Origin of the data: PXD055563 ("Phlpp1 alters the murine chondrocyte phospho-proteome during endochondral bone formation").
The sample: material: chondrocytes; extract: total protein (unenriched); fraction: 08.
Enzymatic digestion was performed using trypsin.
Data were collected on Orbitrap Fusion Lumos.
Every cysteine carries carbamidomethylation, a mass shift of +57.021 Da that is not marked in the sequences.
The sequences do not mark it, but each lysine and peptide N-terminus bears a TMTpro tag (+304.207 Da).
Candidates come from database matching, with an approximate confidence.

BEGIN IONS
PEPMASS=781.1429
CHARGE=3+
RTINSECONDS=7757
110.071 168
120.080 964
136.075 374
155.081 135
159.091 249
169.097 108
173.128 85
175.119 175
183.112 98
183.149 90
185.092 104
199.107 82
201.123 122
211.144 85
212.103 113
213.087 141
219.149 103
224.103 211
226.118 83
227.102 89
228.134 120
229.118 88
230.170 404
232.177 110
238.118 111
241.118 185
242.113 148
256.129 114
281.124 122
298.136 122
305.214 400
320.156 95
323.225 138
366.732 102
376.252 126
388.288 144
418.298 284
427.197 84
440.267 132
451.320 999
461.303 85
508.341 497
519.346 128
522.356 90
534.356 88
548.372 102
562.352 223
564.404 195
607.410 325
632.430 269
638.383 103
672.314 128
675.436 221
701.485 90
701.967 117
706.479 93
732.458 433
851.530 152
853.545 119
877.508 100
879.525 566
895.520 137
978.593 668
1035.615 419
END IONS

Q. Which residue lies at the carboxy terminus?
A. It is lysine (K).

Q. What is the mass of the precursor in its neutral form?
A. 2340.407 Da, which is the difference m/z − 1.00728 multiplied by 3.

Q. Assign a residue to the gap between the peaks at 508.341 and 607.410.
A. Measured gap 99.069 versus residue mass 99.068: a match to valine (V).

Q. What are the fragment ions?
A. 451.320 (y1); 508.341 (y2); 607.410 (y3); 706.479 (y4); 853.545 (y5); 562.352 (b3); 675.436 (b4); 732.458 (b5); 879.525 (b6); 978.593 (b7); 1035.615 (b8); 534.356 (a3); 851.530 (a6); 155.081 (internal-GP); 173.128 (internal-SL-28); 183.112 (internal-SL-18); 201.123 (internal-SL); 212.103 (internal-GPG); 224.103 (internal-PGS-18); 242.113 (internal-PGS); 120.080 (Imm-F); 305.214 (whole tag)

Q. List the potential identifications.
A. SGLLGFVGPGSLVFVVGK (prob. 0.99)